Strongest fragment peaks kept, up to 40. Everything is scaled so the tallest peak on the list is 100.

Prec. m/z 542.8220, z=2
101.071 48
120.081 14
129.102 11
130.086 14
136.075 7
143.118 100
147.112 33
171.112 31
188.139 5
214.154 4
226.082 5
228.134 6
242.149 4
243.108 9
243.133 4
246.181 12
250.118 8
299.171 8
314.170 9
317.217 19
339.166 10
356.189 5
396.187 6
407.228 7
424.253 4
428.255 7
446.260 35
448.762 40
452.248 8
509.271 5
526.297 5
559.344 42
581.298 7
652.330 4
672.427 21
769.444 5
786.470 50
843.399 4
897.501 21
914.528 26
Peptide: GLQNLIEAVK 99%
Modified residues: none
Elemental formula: C48H85N13O15
Calculated mass: 1083.6288 Da
Cleavages seen: 8 of 9
Protein's organism: Marchantia polymorpha
Residues whose order the peaks leave open: G1-L2
Annotated peaks: {"a2": 143.118, "y7": 786.470, "imm Q": 101.071, "y5": 559.344, "y8-18^2": 448.762, "y4": 446.260, "y1": 147.112, "b2": 171.112, "y8": 914.528, "y8-17": 897.501, "y6": 672.427, "y3": 317.217, "y1-17": 130.086, "y2": 246.181, "y1-18": 129.102, "internal IEA": 314.170, "internal QN": 243.108, "b3": 299.171, "internal NL": 228.134, "b4-17": 396.187, "y7-17": 769.444, "b5-17": 509.271, "internal LQN": 356.189, "b5": 526.297, "internal LQ": 242.149, "internal IE": 243.133, "internal LQ-28": 214.154}

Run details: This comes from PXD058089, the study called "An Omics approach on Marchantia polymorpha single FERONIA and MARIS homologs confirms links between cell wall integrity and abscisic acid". The sample comes from Marchantia polymorpha. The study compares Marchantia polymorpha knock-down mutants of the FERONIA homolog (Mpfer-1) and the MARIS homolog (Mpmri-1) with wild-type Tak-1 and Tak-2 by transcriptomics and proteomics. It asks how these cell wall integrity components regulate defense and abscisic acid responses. Conditions of this sample: run type: fraction series; material: thallus with rhizoids; pooled conditions: Tak-1, Tak-2, Mpfer-1, Mpmri-1; extract: strong cation exchange fractionation; fraction: SCX fraction 8. The protein sample was treated with trypsin for digestion. Mass spectrometer: Q Exactive Plus. Fragmentation method: HCD.